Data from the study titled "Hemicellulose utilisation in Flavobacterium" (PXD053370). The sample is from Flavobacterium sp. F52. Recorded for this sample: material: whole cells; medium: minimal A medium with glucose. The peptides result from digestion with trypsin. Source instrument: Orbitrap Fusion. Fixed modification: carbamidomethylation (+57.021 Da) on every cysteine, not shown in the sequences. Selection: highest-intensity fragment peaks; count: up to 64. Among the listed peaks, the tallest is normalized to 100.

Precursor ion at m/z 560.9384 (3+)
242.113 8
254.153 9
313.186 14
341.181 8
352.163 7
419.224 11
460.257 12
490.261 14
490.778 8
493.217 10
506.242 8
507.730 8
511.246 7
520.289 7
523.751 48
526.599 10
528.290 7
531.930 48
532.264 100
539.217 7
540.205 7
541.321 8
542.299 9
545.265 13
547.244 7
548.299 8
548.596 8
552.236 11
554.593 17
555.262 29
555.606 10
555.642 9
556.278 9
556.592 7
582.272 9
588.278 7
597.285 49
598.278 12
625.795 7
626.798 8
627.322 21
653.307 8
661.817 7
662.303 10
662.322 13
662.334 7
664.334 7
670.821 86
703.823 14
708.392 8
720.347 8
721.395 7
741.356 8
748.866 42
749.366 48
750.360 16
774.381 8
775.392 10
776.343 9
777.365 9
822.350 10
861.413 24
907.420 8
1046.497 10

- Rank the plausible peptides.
    SPGVFFGQSFHANGTK (confidence 99%)

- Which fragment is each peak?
  - 242.113: b3
- 313.186: a4
- 341.181: b4
- 352.163: internal FFG
- 419.224: y4
- 490.261: y5
- 523.751: y10^2
- 531.930: y15^3
- 555.262: p-NH3^3
- 588.278: y11-H2O^2
- 597.285: y11^2
- 627.322: y6
- 661.817: y12-H2O^2
- 662.303: y12-NH3^2
- 670.821: y12^2
- 720.347: y13^2
- 748.866: y14^2
- 749.366: y14^2 13C
- 774.381: y7
- 861.413: y8
- 907.420: b9
- 1046.497: y10